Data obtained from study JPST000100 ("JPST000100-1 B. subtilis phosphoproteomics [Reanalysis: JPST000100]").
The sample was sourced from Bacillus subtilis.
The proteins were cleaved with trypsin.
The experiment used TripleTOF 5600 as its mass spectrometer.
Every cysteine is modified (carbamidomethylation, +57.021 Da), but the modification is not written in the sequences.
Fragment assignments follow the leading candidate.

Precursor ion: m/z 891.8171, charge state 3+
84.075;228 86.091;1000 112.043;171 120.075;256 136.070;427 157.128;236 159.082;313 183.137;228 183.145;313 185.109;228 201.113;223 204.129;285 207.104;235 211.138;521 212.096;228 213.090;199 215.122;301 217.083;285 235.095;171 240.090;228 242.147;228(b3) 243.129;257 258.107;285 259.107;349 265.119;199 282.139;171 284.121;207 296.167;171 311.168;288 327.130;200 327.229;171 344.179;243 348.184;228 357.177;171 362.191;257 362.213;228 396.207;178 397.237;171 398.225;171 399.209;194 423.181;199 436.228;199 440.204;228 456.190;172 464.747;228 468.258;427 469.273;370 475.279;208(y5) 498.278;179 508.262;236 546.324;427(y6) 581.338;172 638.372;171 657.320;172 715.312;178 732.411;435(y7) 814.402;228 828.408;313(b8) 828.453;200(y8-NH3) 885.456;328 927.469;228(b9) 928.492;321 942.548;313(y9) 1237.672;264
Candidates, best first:
- LAGLSEEQVAASVIAYEPIWAIGTGK	70%
Measured neutral mass: 2672.429 Da